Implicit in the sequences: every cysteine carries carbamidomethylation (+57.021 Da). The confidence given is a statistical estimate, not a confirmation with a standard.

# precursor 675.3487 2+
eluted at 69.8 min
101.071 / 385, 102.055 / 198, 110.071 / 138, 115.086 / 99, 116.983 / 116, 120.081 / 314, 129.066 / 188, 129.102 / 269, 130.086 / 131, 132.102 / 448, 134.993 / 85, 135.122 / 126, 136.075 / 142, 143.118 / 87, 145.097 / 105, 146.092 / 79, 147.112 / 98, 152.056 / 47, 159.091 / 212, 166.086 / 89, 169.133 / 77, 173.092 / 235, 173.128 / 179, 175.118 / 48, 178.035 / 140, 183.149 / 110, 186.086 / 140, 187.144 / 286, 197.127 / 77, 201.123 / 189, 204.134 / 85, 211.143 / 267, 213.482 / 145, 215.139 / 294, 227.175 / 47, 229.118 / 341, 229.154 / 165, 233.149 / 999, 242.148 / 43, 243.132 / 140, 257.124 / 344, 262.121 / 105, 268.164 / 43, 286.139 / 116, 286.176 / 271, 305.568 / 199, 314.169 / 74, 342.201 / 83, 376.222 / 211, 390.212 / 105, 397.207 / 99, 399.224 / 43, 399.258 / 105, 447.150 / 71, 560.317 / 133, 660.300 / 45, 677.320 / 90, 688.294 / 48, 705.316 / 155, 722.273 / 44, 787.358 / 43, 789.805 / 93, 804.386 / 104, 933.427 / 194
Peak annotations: {"a2": 101.071, "imm(E)": 102.055, "b2": 129.066, "y1": 132.102, "imm(Y)": 136.075, "y2-H2O": 215.139, "y2": 233.149, "b3": 257.124, "DGL internal": 286.139, "y3-H2O": 286.176, "ELA internal": 314.169, "LVE internal": 342.201, "GLVE internal": 399.224, "y4-H2O": 399.258, "a7": 677.320, "b7-NH3": 688.294, "b7": 705.316, "b8-NH3": 787.358, "b8": 804.386, "b9": 933.427}
Peptide matches:
- AGQYDGLVELATI (confidence 99%)
Explained intensity: 42% | Bond coverage: 7 of 12 | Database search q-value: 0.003 | Species: Mus musculus | Measured neutral mass: 1348.683 Da | Specificity: one end was not made by the enzyme | Order taken from the database: A1-G2, Y4-L7, L10-A11

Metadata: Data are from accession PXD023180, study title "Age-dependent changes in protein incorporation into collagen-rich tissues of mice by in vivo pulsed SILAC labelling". Organism of origin: Mus musculus. The sample: treatment: pulsed SILAC heavy lysine diet. Protein digestion was performed with trypsin. Dissociation method: HCD.